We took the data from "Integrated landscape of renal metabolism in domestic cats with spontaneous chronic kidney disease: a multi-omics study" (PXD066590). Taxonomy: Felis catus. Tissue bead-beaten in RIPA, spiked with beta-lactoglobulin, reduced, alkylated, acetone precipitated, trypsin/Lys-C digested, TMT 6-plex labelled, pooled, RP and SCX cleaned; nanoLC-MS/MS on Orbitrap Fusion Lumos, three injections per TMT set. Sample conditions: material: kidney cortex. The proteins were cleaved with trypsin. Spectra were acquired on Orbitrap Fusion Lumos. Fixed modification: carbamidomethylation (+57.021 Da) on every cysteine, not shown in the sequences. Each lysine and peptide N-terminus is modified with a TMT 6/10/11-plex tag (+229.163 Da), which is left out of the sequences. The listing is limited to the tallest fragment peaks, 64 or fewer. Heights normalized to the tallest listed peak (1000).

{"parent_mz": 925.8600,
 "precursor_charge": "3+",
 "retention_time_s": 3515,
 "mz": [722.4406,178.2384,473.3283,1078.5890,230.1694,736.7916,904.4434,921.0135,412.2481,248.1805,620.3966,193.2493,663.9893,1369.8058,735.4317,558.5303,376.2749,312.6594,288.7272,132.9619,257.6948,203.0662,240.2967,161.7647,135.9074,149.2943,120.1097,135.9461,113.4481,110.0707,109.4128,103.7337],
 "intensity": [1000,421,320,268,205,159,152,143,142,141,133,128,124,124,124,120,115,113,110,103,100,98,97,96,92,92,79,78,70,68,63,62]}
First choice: GKKPTEDPANDTVDFPK
Reliability: probable
PTMs: only the fixed ones
Elemental formula: C113[13C]16H207N25[15N]4O37
Error: -1.6 ppm
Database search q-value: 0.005
Protein match: Catenin delta 1 (CTNND1, A0ABI8A0H2)
Protein positions: 632-648
Species: Felis catus
Precursor neutral mass: 2774.558 Da
Order taken from the database: G1-D7, P8-D11, T12-V13
Matched peaks: 722.4406 b7^2+, 473.3283 y2, 1078.5890 b14^2+, 230.1694 tag ion, 921.0135 b11^2+, 620.3966 y3, 735.4317 y4, 376.2749 y1